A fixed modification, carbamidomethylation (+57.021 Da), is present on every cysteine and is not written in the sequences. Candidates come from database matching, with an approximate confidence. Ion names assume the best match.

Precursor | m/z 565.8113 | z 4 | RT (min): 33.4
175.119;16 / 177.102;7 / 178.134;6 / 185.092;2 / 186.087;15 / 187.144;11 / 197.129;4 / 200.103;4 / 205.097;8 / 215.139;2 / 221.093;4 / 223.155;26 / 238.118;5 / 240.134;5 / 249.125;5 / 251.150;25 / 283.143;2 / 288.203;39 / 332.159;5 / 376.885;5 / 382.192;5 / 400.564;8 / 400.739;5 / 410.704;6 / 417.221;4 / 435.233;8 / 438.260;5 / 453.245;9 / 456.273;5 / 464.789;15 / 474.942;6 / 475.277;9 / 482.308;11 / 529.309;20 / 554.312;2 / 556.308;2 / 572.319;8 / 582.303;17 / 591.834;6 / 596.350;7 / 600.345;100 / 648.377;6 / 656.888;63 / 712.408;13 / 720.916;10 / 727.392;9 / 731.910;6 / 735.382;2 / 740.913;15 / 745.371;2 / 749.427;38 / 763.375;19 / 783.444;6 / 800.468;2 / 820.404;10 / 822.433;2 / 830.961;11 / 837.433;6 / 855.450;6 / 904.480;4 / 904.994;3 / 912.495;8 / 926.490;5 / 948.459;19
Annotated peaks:
| m/z | ion |
|---|---|
| 175.119 | y1 |
| 288.203 | y2 |
| 800.468 | y7 |
| 400.739 | y7^2 |
| 464.789 | y8^2 |
| 529.309 | y9^2 |
| 376.885 | y10^3 |
| 600.345 | y11^2 |
| 400.564 | y11^3 |
| 656.888 | y12^2 |
| 438.260 | y12^3 |
| 720.916 | y13^2 |
| 749.427 | y14^2 |
| 830.961 | y15^2 |
| 554.312 | y15^3 |
| 904.480 | y16^2 |
| 251.150 | b2 |
| 453.245 | b4 |
| 763.375 | b6 |
| 382.192 | b6^2 |
| 820.404 | b7 |
| 410.704 | b7^2 |
| 948.459 | b8 |
| 712.408 | y6-NH3 |
| 783.444 | y7-NH3 |
| 456.273 | y8-NH3^2 |
| 556.308 | y10-NH3^2 |
| 591.834 | y11-NH3^2 |
| 648.377 | y12-NH3^2 |
| 740.913 | y14-NH3^2 |
| 435.233 | b4-H2O |
| 582.303 | b5-H2O |
| 745.371 | b6-H2O |
| 223.155 | a2 |
| 735.382 | a6 |
| 186.087 | int GQ |
| 187.144 | int IT-CO |
| 197.129 | int IT-H2O |
| 215.139 | int IT |
| 221.093 | int YG |
| 249.125 | int TF |
Candidate: HITTFYGQLAAEKAGVREIR
Reliability: very high, 99%
Elemental formula: C101H162N30O29
Calculated mass: 2259.2124 Da
Precursor error: +1.6 ppm
Intensity explained: 81%
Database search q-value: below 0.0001
Protein match: Soluble lytic murein transglycosylase SdpA (sdpA, A0A0H3C7P1)
Position in protein: 406-425
Taxon: Caulobacter vibrioides
Order not fixed by the main ion series: H1-I2, A14-E18

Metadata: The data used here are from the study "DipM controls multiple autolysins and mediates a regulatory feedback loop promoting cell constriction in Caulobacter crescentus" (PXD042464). Species sampled: Caulobacter vibrioides. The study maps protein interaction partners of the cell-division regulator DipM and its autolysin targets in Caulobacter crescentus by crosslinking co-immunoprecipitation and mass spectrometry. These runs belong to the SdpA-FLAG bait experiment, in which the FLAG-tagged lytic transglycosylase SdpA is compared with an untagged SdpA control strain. Experimental condition: strain: NA1000 derivative; material: cells; extract: anti-FLAG co-immunoprecipitation after formaldehyde crosslinking. Digestion of the proteins employed trypsin. How were the spectra acquired? On Q Exactive Plus, using HCD.